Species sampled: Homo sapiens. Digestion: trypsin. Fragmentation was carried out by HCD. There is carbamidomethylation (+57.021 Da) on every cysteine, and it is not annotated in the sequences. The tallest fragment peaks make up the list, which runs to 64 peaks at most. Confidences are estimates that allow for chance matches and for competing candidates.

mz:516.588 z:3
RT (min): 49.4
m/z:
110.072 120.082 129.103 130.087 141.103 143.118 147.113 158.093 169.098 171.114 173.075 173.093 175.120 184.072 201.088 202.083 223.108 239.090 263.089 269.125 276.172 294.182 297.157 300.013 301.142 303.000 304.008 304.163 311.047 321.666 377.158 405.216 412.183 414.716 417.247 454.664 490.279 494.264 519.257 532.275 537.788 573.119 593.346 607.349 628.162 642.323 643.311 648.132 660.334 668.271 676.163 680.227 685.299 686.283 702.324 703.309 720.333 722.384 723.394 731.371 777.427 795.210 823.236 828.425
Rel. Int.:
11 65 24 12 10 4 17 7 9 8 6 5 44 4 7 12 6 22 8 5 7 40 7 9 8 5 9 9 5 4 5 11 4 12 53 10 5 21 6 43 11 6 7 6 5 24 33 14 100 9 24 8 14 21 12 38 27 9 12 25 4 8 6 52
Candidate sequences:
- LGFSNSNPAQDLER (high)
Modified residues: none | Bonds covered: 10 of 13 | From protein: Engulfment and cell motility protein 3 (ELMO3, Q96BJ8) | Position in protein: 347-360 | Taxon: Homo sapiens
Assignments: imm(F) (120.082), int(PA-CO) (141.103), a2+ (143.118), y1-NH3+ (158.093), int(PA) (169.098), b2+ (171.114), y1+ (175.120), int(SN-H2O) (184.072), int(SN) (202.083), int(PAQ) (297.157), y2+ (304.163), y5-H2O++ (321.666), b4+ (405.216), int(PAQD) (412.183), y7++ (414.716), y3+ (417.247), b5+ (519.257), y4+ (532.275), y5-H2O+ (642.323), y5-NH3+ (643.311), y5+ (660.334), b7-H2O+ (702.324), b7-NH3+ (703.309), b7+ (720.333), y6+ (731.371), y7+ (828.425)